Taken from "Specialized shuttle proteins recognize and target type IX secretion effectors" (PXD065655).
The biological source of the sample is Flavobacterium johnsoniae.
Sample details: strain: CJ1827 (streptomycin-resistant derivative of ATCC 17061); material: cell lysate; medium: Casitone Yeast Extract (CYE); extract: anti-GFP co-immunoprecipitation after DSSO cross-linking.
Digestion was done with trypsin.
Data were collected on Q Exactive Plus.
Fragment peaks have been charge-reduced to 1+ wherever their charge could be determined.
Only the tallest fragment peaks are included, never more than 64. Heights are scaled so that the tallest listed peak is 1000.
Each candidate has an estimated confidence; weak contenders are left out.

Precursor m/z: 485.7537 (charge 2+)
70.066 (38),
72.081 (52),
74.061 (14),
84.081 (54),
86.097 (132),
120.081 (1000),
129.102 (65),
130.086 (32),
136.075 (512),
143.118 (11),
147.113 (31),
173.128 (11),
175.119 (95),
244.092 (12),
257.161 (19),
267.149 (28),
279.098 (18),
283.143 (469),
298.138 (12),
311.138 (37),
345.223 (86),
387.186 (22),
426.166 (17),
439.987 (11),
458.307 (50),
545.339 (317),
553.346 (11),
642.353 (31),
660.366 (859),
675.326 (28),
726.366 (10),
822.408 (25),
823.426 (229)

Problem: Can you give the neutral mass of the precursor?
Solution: Neutral mass = 2 × (m/z − 1.00728) = 969.493 Da.

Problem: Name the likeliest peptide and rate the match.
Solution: FYN[+0.9840]SLAVR 0.99

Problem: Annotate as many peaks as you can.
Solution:
175.119: y1
345.223: y3
458.307: y4
545.339: y5
660.366: y6
823.426: y7
311.138: b2
426.166: b3
257.161: y2-NH3
642.353: y6-H2O
283.143: a2
279.098: int YN[+0.9840]
387.186: int N[+0.9840]SLA
72.081: Imm-V
86.097: Imm-L/I
120.081: Imm-F
136.075: Imm-Y

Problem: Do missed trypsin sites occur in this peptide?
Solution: None.